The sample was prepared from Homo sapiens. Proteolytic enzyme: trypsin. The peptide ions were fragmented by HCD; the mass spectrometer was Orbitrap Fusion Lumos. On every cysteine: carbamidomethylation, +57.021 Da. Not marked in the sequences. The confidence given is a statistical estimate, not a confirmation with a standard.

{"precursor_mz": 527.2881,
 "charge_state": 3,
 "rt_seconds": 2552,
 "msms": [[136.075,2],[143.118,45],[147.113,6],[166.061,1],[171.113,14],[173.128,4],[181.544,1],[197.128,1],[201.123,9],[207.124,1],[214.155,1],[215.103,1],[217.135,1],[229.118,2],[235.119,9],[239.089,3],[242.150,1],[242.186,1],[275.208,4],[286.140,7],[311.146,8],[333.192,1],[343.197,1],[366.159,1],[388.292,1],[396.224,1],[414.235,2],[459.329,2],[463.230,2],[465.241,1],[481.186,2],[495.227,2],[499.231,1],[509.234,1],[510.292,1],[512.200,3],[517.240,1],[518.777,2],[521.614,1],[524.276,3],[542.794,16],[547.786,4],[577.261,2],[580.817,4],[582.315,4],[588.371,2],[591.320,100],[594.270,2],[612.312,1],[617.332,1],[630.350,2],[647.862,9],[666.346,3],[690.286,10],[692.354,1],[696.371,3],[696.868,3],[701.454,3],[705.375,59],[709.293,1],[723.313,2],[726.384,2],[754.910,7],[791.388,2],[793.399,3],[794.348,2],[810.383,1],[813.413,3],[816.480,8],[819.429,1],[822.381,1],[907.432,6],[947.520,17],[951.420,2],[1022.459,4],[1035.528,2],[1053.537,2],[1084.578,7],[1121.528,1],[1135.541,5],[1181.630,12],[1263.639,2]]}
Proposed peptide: AVDIPHMDIEALKK, near certain, 99%
PTMs: none; Formula: C70H118N18O21S; Calculated monoisotopic mass: 1578.8440 Da; Precursor mass error: -0.9 ppm; Bonds covered: 13 of 13; Source protein: Large ribosomal subunit protein uL1 (RPL10A, P62906); Residues: 79-92; Precursor neutral mass: 1578.842 Da
Ion assignments:
mz,ion
143.12,a2
147.11,y1
171.11,b2
201.12,internal DI-28
207.12,internal PH-28
215.10,internal VD
229.12,internal DI
235.12,internal PH
242.19,internal LK
275.21,y2
286.14,b3
366.16,internal PHM
388.29,y3
459.33,y4
463.23,internal DIPH
481.19,internal PHMD
521.61,p-17^3
542.79,y9^2
582.32,y10-18^2
588.37,y5
591.32,y10^2
594.27,internal PHMDI
647.86,y11^2
696.37,y12-18^2
696.87,y12-17^2
701.45,y6
705.38,y12^2
723.31,internal PHMDIE
754.91,y13^2
816.48,y7
947.52,y8
1084.58,y9
1121.53,b10
1181.63,y10